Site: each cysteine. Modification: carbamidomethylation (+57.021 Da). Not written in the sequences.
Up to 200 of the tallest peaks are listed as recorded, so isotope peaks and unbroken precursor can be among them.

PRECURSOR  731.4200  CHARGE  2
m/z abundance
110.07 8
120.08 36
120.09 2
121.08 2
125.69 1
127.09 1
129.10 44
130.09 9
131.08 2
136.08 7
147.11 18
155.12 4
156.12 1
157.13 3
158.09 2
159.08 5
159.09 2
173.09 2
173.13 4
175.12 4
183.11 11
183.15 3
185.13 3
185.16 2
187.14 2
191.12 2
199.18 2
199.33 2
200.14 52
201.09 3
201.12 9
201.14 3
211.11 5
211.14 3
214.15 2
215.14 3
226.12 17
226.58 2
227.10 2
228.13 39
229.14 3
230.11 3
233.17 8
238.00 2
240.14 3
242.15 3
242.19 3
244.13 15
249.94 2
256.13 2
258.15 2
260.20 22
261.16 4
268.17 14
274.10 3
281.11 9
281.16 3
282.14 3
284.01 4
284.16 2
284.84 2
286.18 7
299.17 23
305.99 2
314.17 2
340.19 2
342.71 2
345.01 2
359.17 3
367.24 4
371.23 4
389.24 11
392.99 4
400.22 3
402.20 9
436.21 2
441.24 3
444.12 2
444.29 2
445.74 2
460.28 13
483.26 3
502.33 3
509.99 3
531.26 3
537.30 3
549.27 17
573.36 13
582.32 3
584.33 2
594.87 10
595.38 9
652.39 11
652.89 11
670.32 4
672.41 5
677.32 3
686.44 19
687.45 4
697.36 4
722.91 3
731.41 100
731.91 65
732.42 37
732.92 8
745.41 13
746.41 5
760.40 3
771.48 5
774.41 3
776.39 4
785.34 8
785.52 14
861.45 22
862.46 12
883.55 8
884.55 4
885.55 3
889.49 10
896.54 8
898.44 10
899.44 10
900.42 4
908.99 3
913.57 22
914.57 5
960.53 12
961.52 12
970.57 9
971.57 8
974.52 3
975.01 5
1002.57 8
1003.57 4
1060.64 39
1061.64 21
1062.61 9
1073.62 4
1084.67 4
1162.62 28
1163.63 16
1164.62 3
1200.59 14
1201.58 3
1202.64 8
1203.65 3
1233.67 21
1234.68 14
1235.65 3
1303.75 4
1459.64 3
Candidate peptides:
* SADKFQVLLAELK (99%)
PTMs: none
Molecular formula: C67H112N16O20
Monoisotopic mass: 1460.8239 Da
Neutral mass: 1460.825 Da
Residues the ladder does not order: S1-A2
Peak identities: {"120.08": "imm(F)", "121.08": "imm(F) 13C", "129.10": "y1-H2O", "130.09": "y1-NH3", "131.08": "a2", "147.11": "y1", "159.08": "b2", "242.19": "y2-H2O", "260.20": "y2", "274.10": "b3", "314.17": "internal LAE", "371.23": "y3-H2O", "389.24": "y3", "402.20": "b4", "460.28": "y4", "531.26": "b5-H2O", "537.30": "b10 2+", "549.27": "b5", "573.36": "y5", "594.87": "y10 2+", "595.38": "y10 2+ 13C", "652.39": "y11 2+", "652.89": "y11 2+ 13C", "677.32": "b6", "686.44": "y6", "687.45": "y6 13C", "722.91": "precursor-NH3 2+", "776.39": "b7", "785.52": "y7", "889.49": "b8", "896.54": "y8-NH3", "913.57": "y8", "914.57": "y8 13C", "1002.57": "b9", "1003.57": "b9 13C", "1060.64": "y9", "1202.64": "b11", "1203.65": "b11 13C", "1303.75": "y11"}

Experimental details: In terms of species, the sample is from Homo sapiens. Peptides were fragmented with HCD.